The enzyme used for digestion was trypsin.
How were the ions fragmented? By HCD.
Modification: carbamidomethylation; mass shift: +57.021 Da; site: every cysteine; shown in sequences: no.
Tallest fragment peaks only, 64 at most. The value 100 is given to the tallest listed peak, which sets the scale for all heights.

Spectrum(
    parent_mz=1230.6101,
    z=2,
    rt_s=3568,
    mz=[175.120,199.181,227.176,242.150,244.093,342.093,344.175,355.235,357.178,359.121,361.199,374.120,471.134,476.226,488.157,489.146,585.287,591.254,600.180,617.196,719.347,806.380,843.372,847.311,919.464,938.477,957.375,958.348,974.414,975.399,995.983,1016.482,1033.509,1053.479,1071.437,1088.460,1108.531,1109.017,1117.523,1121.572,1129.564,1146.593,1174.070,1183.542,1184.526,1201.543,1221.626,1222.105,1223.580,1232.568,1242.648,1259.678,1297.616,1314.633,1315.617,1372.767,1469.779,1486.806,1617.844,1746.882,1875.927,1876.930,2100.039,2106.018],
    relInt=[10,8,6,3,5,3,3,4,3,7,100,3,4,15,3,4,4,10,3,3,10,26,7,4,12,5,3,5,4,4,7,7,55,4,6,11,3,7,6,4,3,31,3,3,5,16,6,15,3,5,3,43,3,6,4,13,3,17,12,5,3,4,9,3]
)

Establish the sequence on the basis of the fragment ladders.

The neutral mass calculated from the precursor m/z 1230.6101 and charge 2+ is 2459.206 Da.

y ladder, starting at 19.018 for water plus a proton, read from the C-terminus:
y1 175.120: +156.102 = R
y2 361.199: +186.079 = W
y3 476.226: +115.027 = D
y4 591.254: +115.028 = D
y5 719.347: +128.093 = K
y6 806.380: +87.033 = S
y7 919.464: +113.084 = L/I
y8 1033.509: +114.045 = N
y9 1146.593: +113.084 = L/I
y10 1259.678: +113.085 = L/I
y11 1372.767: +113.089 = L/I
y12 1486.806: +114.039 = N
y13 1617.844: +131.038 = M
y14 1746.882: +129.038 = E
y15 1875.927: +129.045 = E
Gap between the last y ion and the whole peptide (MH+): 584.29 = a gap, left open

Reading from the N-terminal end, the b series starts at a proton (1.007):
b2 227.176: +226.169 = perhaps L/I + L/I
b3 355.235: +128.059 = Q
b5 585.287: +230.052 = perhaps D + D
b7 843.372: +258.085 = perhaps E + E
b8 974.414: +131.042 = M
b9 1088.460: +114.046 = N
b10 1201.543: +113.083 = L/I
b11 1314.633: +113.090 = L/I
b(n) 2100.039: +785.406 = a gap, left open
Delta (MH+ - H2O - last b): 342.16 = perhaps R + W (order unknown)

Partial sequence: (226.169 Da)Q(230.052 Da)EEMNLLLNLSKDDWR. Leu and Ile weigh the same, so both are written L.

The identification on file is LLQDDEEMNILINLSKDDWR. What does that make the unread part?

226.169 = LL (calculated 226.168)
230.052 = DD (calculated 230.054)
Total: 2459.200 Da calculated, 2459.206 Da from the precursor.

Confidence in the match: high
Peak identities:
175.12,y1
361.20,y2
476.23,y3
591.25,y4
719.35,y5
806.38,y6
919.46,y7
1033.51,y8
1146.59,y9
1259.68,y10
1372.77,y11
1486.81,y12
1617.84,y13
1746.88,y14
1875.93,y15
938.48,y15++
995.98,y16++
1117.52,y18++
1174.07,y19++
227.18,b2
355.24,b3
585.29,b5
843.37,b7
974.41,b8
1088.46,b9
1201.54,b10
1314.63,b11
2100.04,b18
344.18,y2-NH3
1016.48,y8-NH3
1129.56,y9-NH3
1242.65,y10-NH3
1469.78,y12-NH3
1108.53,y18-H2O++
1109.02,y18-NH3++
1071.44,b9-NH3
1183.54,b10-H2O
1184.53,b10-NH3
199.18,a2
1222.11,prec-NH3++
242.15,LQ internal
244.09,QD internal
357.18,LQD internal
359.12,QDD internal
374.12,DEE internal
489.15,DDEE internal
1876.93,y15 M+1